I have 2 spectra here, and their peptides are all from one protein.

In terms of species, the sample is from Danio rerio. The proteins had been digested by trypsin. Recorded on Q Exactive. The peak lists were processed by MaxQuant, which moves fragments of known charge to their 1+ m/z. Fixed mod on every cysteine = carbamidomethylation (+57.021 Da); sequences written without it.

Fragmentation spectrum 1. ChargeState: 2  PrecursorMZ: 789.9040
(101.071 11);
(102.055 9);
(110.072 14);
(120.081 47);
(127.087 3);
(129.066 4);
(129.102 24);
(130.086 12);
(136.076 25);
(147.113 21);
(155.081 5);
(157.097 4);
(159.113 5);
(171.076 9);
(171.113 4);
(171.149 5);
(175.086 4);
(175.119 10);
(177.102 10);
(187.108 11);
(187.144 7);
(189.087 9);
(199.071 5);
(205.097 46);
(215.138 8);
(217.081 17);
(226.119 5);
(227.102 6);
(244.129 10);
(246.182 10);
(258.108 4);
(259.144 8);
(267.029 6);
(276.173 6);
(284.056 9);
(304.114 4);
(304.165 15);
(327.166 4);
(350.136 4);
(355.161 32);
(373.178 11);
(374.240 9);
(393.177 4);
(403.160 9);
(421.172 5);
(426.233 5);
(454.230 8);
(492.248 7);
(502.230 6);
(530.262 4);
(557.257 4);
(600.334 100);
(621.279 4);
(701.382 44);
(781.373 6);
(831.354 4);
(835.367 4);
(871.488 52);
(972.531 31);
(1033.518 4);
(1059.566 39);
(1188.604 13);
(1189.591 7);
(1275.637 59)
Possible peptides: {"FGVSESTGLTPEQVK": "confident"}
Explained peaks: 101.071 Imm-Q; 102.055 Imm-E; 120.081 Imm-F; 129.102 y1-H2O; 130.086 y1-NH3; 147.113 y1; 157.097 int. GV; 159.113 int. VS-CO; 171.076 int. ST-H2O; 171.113 int. GL; 177.102 a2; 187.108 int. VS; 187.144 int. LT-CO; 189.087 int. ST; 199.071 int. SE-H2O; 205.097 b2; 215.138 int. LT; 217.081 int. SE; 226.119 int. GVS-H2O; 227.102 int. PE; 244.129 int. GVS; 246.182 y2; 258.108 int. EQ; 276.173 a3; 304.114 int. SES; 304.165 b3; 355.161 int. PEQ; 374.240 y3; 454.230 int. PEQV; 502.230 b5-H2O; 600.334 y5; 701.382 y6; 871.488 y8; 972.531 y9; 1059.566 y10; 1188.604 y11; 1275.637 y12

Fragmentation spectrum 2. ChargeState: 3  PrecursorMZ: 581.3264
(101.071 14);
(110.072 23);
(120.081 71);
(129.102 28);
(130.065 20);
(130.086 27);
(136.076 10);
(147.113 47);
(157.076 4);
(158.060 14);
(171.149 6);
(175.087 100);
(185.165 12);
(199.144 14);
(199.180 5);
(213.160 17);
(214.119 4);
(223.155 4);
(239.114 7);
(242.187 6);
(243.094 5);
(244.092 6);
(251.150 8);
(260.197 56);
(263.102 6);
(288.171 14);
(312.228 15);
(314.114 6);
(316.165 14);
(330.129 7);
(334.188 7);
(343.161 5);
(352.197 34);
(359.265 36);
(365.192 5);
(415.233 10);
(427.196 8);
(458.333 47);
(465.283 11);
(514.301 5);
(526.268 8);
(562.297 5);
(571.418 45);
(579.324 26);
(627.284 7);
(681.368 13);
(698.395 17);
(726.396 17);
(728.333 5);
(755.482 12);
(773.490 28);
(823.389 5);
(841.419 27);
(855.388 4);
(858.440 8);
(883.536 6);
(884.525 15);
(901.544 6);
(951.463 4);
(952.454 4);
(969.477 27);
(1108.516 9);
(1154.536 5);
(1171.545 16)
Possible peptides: {"LTHLNFDQW(ox)IVVLK": "fairly confident"}
Explained peaks: 101.071 Imm-Q; 110.072 Imm-H; 120.081 Imm-F; 129.102 y1-H2O; 130.086 y1-NH3; 147.113 y1; 171.149 int. VV-CO; 185.165 int. IV-CO; 199.144 int. VV; 213.160 int. IV; 223.155 int. HL-CO; 239.114 int. TH; 242.187 y2-H2O; 244.092 int. DQ; 251.150 int. HL; 260.197 y2; 263.102 int. FD; 288.171 int. W(ox)I-CO; 312.228 int. IVV; 316.165 int. W(ox)I; 334.188 b3-H2O; 352.197 b3; 359.265 y3; 365.192 int. HLN; 415.233 int. W(ox)IV; 458.333 y4; 465.283 b4; 514.301 int. W(ox)IVV; 562.297 b5-NH3; 571.418 y5; 579.324 b5; 698.395 a6; 726.396 b6; 773.490 y6; 841.419 b7; 884.525 y7-NH3; 901.544 y7; 951.463 b8-H2O; 952.454 b8-NH3; 969.477 b8; 1171.545 b9

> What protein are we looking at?
Calcium-transporting ATPase (atp2a1, Q642Z0).

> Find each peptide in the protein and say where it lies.
FGVSESTGLTPEQVK (16-30), LTHLNFDQWIVVLK (959-972).

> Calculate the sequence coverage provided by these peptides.
3% of the sequence (29 out of 994 residues).